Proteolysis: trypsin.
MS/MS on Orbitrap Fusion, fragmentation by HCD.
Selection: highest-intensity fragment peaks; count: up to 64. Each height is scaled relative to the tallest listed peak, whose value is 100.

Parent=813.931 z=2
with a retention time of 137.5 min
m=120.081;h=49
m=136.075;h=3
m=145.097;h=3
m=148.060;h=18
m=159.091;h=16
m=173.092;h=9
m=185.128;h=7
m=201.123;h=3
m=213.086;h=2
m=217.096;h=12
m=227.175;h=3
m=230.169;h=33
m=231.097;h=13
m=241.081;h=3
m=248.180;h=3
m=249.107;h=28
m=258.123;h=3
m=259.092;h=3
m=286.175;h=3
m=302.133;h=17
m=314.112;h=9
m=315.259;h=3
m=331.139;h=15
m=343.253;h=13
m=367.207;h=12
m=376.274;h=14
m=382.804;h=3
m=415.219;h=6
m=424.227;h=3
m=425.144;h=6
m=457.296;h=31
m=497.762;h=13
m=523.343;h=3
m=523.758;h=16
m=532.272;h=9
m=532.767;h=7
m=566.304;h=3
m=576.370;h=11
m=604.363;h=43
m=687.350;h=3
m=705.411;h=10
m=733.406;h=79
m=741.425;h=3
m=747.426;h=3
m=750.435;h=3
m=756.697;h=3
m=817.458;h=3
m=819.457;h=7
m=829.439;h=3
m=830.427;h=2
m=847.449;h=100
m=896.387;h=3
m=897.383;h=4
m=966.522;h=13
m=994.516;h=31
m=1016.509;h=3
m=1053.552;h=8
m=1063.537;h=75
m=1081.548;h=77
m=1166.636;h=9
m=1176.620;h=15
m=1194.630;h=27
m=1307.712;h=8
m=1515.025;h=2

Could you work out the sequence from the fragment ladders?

The precursor's neutral mass is 1625.847 Da, given m/z 813.931 and charge 2+.

b series, read from the N-terminus, starting from a proton (1.007):
b1 343.253: +342.246 = L/I with the terminal +229.16
b2 457.296: +114.043 = N
b3 604.363: +147.067 = F
b4 733.406: +129.043 = E
b5 847.449: +114.043 = N
b6 994.516: +147.067 = F
b7 1081.548: +87.032 = S
b8 1194.630: +113.082 = L/I
b9 1307.712: +113.082 = L/I
Mass difference, last b ion to MH+ minus H2O: 301.13 = an unread stretch

Putting the steps together: [TMT6plex]-LNFENFSLL[301.13 Da]. This is not a full sequence. L is written for L/I.

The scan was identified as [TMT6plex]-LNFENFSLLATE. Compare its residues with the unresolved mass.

ATE accounts for the 301.13 gap (calc. 301.127).
Peptide mass: 1625.850 Da (calculated).

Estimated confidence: 99%
Assigned peaks:
120.081: imm(F)
145.097: internal-AT-CO
148.060: y1
173.092: internal-AT
185.128: internal-LA
201.123: internal-SL
227.175: internal-LL
230.169: intact tag
231.097: y2-H2O
249.107: y2
286.175: internal-LAT
302.133: y3-H2O
315.259: a1
343.253: b1
415.219: y4-H2O
457.296: b2
576.370: a3
604.363: b3
705.411: a4
733.406: b4
819.457: a5
829.439: b5-H2O
830.427: b5-NH3
847.449: b5
966.522: a6
994.516: b6
1053.552: a7
1063.537: b7-H2O
1081.548: b7
1166.636: a8
1176.620: b8-H2O
1194.630: b8
1307.712: b9